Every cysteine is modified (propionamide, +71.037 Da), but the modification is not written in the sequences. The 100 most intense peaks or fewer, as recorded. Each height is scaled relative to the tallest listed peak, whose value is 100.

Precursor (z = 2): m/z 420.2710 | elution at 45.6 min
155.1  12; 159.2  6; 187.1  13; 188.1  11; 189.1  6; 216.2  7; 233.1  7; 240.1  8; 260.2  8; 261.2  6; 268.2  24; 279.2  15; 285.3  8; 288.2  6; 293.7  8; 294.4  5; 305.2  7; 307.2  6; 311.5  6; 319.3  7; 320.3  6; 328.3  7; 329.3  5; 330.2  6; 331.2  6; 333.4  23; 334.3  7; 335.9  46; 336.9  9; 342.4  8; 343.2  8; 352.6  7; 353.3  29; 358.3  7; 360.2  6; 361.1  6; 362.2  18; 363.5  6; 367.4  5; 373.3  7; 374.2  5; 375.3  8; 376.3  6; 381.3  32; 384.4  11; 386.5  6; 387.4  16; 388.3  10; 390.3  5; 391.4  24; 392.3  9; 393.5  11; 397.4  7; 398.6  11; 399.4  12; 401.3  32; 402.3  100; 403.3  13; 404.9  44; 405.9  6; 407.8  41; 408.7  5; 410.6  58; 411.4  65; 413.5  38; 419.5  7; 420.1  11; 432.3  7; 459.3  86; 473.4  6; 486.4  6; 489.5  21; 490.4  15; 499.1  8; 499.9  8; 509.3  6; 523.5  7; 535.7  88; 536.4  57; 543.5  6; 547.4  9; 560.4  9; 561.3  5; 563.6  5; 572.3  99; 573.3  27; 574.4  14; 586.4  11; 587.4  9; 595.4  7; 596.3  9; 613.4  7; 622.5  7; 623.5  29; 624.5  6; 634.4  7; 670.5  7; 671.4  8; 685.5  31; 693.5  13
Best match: GPLLGGVVK
Certainty: very strong, 99%
Modifications: none
Elemental formula: C39H70N10O10
Error: -0.2 ppm
Cleavages seen: 5 of 8
Measured neutral mass: 838.527 Da
Order not shown by the fragments: G1-P2, G6-V8
Peak annotations: b2 (155.1) | a3 (240.1) | b3 (268.2) | y3-17 (328.3) | y7^2 (343.2) | a4 (353.3) | b4 (381.3) | y4 (402.3) | y4 M+1 (403.3) | precursor-18^2 (411.4) | y5 (459.3) | y6 (572.3) | y6 M+1 (573.3) | y7 (685.5) | b8 (693.5)

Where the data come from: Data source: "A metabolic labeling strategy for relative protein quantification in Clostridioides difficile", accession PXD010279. Source species: Clostridioides difficile 630. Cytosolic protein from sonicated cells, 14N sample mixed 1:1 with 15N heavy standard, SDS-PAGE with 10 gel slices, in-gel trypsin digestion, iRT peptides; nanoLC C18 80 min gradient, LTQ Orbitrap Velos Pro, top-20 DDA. Digested with trypsin. Acquisition details: instrument LTQ Orbitrap Velos, fragmentation CID. Fragment masses are of low resolution, good to about 0.5 m/z.